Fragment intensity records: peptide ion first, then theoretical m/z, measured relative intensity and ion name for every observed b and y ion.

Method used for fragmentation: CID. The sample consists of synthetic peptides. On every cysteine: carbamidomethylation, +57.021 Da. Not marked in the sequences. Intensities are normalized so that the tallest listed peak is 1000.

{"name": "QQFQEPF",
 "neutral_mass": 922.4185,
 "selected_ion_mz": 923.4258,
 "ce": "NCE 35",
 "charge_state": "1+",
 "masses": [263.14, 392.18, 404.19, 520.24, 532.25, 661.29, 667.31, 758.35],
 "heights": [14, 27, 81, 41, 81, 1000, 108, 27],
 "annotation": ["y2", "y3", "b3", "y4", "b4", "b5", "y5", "b6"]}

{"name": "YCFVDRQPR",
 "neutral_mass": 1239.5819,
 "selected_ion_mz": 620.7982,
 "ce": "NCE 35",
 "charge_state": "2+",
 "masses": [175.12, 272.17, 278.67, 324.10, 336.18, 385.72, 400.23, 459.25, 471.17, 539.27, 556.33, 570.24, 671.36, 685.27, 770.43, 841.37, 917.50, 969.42, 1066.48],
 "heights": [10, 140, 710, 240, 20, 30, 200, 100, 170, 250, 1000, 70, 20, 290, 20, 110, 20, 190, 40],
 "annotation": ["y1", "y2", "y4²⁺", "b2", "y5²⁺", "y6²⁺", "y3", "y7²⁺", "b3", "y8²⁺", "y4", "b4", "y5", "b5", "y6", "b6", "y7", "b7", "b8"]}

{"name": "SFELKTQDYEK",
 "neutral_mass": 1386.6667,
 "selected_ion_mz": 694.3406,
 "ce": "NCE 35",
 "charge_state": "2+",
 "masses": [235.11, 276.16, 364.15, 439.22, 456.23, 477.23, 512.77, 554.25, 577.29, 605.33, 650.82, 682.30, 706.38, 783.35, 834.44, 911.45, 949.46, 1024.53, 1112.53, 1153.57, 1241.57],
 "heights": [180, 30, 320, 550, 30, 180, 180, 120, 220, 50, 90, 140, 70, 1000, 60, 590, 700, 440, 70, 180, 180],
 "annotation": ["b2", "y2", "b3", "y3", "y7²⁺", "b4", "y8²⁺", "y4", "y9²⁺", "b5", "y10²⁺", "y5", "b6", "y6", "b7", "y7", "b8", "y8", "b9", "y9", "b10"]}

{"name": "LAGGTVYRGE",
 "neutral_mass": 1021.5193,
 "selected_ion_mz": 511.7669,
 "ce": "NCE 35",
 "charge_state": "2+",
 "masses": [185.13, 205.08, 242.15, 299.17, 361.18, 362.68, 400.22, 409.73, 419.71, 438.24, 455.22, 499.29, 524.25, 623.31, 662.35, 724.36, 781.38, 818.45, 838.41, 875.47, 909.44],
 "heights": [270, 40, 60, 10, 170, 30, 160, 40, 160, 30, 50, 220, 740, 600, 80, 150, 140, 90, 1000, 40, 90],
 "annotation": ["b2", "y2", "b3", "b4", "y3", "y6²⁺", "b5", "b8²⁺", "y8²⁺", "b9²⁺", "y9²⁺", "b6", "y4", "y5", "b7", "y6", "y7", "b8", "y8", "b9", "y9"]}

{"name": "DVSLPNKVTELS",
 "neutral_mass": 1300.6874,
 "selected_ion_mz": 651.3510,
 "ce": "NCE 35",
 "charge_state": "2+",
 "masses": [215.10, 219.13, 302.13, 348.18, 415.22, 444.25, 449.22, 500.79, 542.29, 544.30, 548.29, 593.84, 598.83, 626.31, 754.41, 853.48, 887.48, 954.53, 1083.57, 1087.60],
 "heights": [10, 30, 20, 10, 30, 20, 30, 10, 140, 40, 10, 30, 1000, 20, 20, 70, 210, 50, 290, 20],
 "annotation": ["b2", "y2", "b3", "y3", "b4", "y8²⁺", "y4", "y9²⁺", "b10²⁺", "y10²⁺", "y5", "y11²⁺", "b11²⁺", "b6", "b7", "b8", "y8", "b9", "b10", "y10"]}

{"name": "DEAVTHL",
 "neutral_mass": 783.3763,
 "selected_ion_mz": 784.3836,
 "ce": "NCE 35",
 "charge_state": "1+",
 "masses": [245.08, 269.16, 316.11, 370.21, 415.18, 469.28, 516.23, 540.31, 653.29, 669.36],
 "heights": [30, 410, 80, 660, 60, 150, 100, 450, 1000, 510],
 "annotation": ["b2", "y2", "b3", "y3", "b4", "y4", "b5", "y5", "b6", "y6"]}

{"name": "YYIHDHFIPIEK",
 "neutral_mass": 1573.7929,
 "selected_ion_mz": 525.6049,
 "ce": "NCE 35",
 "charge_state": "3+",
 "masses": [243.65, 276.16, 300.19, 327.13, 373.73, 415.19, 440.22, 442.26, 486.29, 488.72, 499.77, 545.26, 568.30, 577.28, 593.79, 599.38, 624.84, 650.33, 692.30, 706.37, 714.85, 746.44, 829.36, 883.50, 976.43, 998.53, 1089.52],
 "heights": [50, 30, 90, 200, 20, 140, 20, 90, 510, 290, 100, 180, 330, 30, 20, 140, 1000, 60, 40, 500, 80, 120, 80, 40, 30, 40, 80],
 "annotation": ["y4²⁺", "y2", "y5²⁺", "b2", "y6²⁺", "b6²⁺", "b3", "y7²⁺", "y4", "b7²⁺", "y8²⁺", "b8²⁺", "y9²⁺", "b4", "b9²⁺", "y5", "y10²⁺", "b10²⁺", "b5", "y11²⁺", "b11²⁺", "y6", "b6", "y7", "b7", "y8", "b8"]}

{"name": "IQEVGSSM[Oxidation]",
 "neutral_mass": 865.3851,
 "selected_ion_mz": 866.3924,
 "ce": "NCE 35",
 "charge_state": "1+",
 "masses": [253.09, 340.12, 371.19, 397.14, 470.26, 496.21, 527.28, 614.31, 625.25, 701.35, 753.31],
 "heights": [50, 150, 190, 380, 390, 830, 180, 510, 660, 1000, 70],
 "annotation": ["y2", "y3", "b3", "y4", "b4", "y5", "b5", "b6", "y6", "b7", "y7"]}

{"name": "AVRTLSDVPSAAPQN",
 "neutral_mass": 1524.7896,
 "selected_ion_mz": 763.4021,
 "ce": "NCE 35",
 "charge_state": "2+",
 "masses": [327.21, 358.17, 429.21, 500.25, 513.78, 541.35, 549.30, 584.82, 587.28, 628.38, 633.35, 678.35, 684.33, 697.38, 727.88, 743.40, 783.40, 842.47, 898.43, 939.53, 985.46, 1026.56, 1097.59, 1098.54, 1168.63, 1199.59],
 "heights": [30, 460, 180, 20, 10, 50, 20, 30, 30, 40, 30, 30, 750, 290, 60, 100, 60, 940, 20, 20, 40, 40, 310, 150, 1000, 10],
 "annotation": ["b3", "y3", "y4", "y5", "b10²⁺", "b5", "b11²⁺", "b12²⁺", "y6", "b6", "b13²⁺", "y13²⁺", "y7", "b14²⁺", "y14²⁺", "b7", "y8", "b8", "y9", "b9", "y10", "b10", "b11", "y11", "b12", "y12"]}